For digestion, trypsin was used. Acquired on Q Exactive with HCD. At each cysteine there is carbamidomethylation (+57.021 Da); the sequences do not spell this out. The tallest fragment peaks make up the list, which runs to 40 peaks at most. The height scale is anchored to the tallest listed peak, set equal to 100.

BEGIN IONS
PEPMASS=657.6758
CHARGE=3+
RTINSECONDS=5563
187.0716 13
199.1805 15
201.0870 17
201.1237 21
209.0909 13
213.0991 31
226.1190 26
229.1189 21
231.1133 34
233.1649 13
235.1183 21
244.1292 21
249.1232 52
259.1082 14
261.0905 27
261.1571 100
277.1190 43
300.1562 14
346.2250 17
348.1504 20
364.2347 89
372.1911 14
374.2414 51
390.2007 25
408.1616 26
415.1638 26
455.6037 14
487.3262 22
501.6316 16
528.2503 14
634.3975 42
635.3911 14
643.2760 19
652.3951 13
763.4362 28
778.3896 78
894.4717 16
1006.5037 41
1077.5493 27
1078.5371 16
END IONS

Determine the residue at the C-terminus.
Lysine, K.

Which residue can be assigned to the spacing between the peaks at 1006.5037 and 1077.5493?
They sit 71.0456 apart, and that matches alanine (A) (residue mass 71.0371).

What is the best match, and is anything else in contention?
- IIHPMGEIDAMEFLINK (confident, 99%)

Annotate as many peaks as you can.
[(261.1571, "y2"), (364.2347, "b3"), (778.3896, "b7"), (249.1232, "int. EF-CO"), (374.2414, "y3"), (277.1190, "int. EF"), (634.3975, "y5"), (1006.5037, "b9"), (763.4362, "y6"), (1077.5493, "b10"), (261.0905, "int. ME"), (415.1638, "int. PMGE"), (408.1616, "int. MEF"), (390.2007, "int. EFL"), (487.3262, "y4"), (229.1189, "int. ID"), (235.1183, "int. HP"), (201.1237, "int. ID-CO"), (244.1292, "y2-NH3"), (643.2760, "int. PMGEID"), (346.2250, "b3-H2O"), (894.4717, "y7"), (199.1805, "a2"), (528.2503, "int. PMGEI"), (300.1562, "int. GEI"), (259.1082, "int. EF-H2O"), (372.1911, "int. EFL-H2O"), (187.0716, "int. GE")]

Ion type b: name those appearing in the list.
b3, b7, b9 and b10.

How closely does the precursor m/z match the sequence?
m/z (calc) = 657.6741; error = +2.5 ppm.

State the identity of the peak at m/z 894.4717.
m/z: 894.4717 | Ion: y7 | Description: the last 7 residues (MEFLINK), charge 1+

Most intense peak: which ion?
The peak at m/z 261.1571 is y2: the last 2 residues (NK), charge 1+.